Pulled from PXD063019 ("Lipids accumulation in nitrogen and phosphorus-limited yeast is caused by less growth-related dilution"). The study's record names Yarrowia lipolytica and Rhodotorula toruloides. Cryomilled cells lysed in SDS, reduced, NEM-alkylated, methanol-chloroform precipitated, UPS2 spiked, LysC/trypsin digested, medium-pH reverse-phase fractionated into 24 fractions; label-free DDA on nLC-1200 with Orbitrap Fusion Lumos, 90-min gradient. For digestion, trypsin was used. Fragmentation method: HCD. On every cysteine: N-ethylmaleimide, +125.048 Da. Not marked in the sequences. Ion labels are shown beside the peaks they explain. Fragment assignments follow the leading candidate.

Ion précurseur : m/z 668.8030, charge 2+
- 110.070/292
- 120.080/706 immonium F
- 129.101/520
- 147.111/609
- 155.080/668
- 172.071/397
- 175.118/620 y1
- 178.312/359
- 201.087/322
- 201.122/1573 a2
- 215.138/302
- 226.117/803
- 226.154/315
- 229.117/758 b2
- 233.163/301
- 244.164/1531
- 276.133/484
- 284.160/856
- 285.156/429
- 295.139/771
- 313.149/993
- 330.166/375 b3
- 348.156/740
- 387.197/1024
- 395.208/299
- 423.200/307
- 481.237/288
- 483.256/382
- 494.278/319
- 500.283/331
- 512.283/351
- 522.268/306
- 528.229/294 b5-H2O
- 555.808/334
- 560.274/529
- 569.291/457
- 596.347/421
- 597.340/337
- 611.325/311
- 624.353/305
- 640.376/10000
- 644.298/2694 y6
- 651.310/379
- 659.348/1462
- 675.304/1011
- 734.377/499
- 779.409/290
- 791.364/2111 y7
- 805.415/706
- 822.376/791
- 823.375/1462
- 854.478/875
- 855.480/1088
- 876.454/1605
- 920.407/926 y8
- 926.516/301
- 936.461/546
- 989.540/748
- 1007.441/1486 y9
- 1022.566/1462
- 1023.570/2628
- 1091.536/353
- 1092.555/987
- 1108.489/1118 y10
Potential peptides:
1. DLTSEFPEGEGR (firm)
Mods: none; Intensity explained: 22%; Bonds covered: 6 of 11; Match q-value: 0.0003